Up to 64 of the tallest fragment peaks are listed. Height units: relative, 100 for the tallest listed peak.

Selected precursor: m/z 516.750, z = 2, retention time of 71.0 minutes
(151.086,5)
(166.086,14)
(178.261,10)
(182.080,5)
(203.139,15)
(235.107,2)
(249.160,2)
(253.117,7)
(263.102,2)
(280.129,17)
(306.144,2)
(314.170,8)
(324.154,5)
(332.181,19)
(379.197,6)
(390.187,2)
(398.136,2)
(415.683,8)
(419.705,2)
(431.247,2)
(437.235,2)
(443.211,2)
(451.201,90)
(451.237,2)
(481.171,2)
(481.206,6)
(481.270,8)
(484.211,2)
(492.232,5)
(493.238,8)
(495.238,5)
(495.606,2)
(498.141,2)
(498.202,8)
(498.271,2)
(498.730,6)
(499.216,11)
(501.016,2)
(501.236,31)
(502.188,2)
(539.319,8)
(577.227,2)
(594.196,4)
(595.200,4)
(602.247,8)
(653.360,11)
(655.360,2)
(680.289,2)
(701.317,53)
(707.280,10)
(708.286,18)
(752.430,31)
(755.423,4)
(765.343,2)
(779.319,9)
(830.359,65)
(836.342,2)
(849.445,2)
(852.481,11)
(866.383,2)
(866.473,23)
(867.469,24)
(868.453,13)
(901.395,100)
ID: M[+15.9949]PEDLVEAL
How sure: 99%
Not ruled out: none found
Modifications: oxidation on M1; Chemical formula: C44H73N9O17S; Theoretical neutral mass: 1031.4845 Da; Backbone bonds with an ion: 4 of 8; Observed mass: 1031.485 Da; Order not fixed by the main ion series: M1-L5
Ions assigned: 901.395 is b8, 830.359 is b7, 701.317 is b6, 332.181 is y3, 203.139 is y2, 314.170 is y3-H2O, 602.247 is b5, 431.247 is y4

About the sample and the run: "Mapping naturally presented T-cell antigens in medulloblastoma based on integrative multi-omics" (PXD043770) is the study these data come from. Sample organism: Homo sapiens. Conditions of this sample: material: brain tumor tissue; clinical group: medulloblastoma; extract: HLA class I immunoprecipitation (W6/32). Digestion: none; peptides measured without protease treatment. MS2 spectra: CID, acquired on Orbitrap Fusion Lumos.